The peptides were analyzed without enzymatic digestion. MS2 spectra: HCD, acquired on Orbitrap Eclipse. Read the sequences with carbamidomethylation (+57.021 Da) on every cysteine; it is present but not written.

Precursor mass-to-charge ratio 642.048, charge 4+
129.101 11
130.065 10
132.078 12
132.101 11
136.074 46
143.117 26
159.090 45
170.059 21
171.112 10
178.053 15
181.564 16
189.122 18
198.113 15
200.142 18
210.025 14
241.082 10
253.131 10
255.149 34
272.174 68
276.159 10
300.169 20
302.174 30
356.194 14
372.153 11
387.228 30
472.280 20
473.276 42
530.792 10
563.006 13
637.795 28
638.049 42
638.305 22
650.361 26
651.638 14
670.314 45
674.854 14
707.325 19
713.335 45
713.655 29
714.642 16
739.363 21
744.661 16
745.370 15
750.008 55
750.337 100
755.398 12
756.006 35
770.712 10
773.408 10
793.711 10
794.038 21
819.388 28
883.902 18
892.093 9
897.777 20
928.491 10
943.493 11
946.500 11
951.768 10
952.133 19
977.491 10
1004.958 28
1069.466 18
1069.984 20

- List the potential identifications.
  WLQEGGQECECKDWFLRAPR, 99%

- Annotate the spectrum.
  159.090 (immonium W), 255.149 (y2-NH3), 272.174 (y2), 300.169 (b2), 372.153 (int QEGG), 473.276 (y7++), 530.792 (y8++), 637.795 (p-NH3++++), 638.049 (p-NH3++++ M+1), 638.305 (p-NH3++++ M+2), 670.314 (y16+++), 674.854 (y10++), 713.335 (y17+++), 739.363 (y11++), 756.006 (y18+++), 793.711 (y19+++), 819.388 (y12++), 883.902 (y13++), 1004.958 (y16++), 1069.466 (y17++)

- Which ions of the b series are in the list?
  b2.

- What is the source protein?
  C-X-C motif chemokine 17 (CXCL17, Q6UXB2), residues 42 to 61.

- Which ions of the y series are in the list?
  y2, y7, y8, y10, y11, y12, y13, y16, y17, y18 and y19.

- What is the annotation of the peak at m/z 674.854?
  m/z 674.854 = y10++; the last 10 residues (CKDWFLRAPR), charge 2+.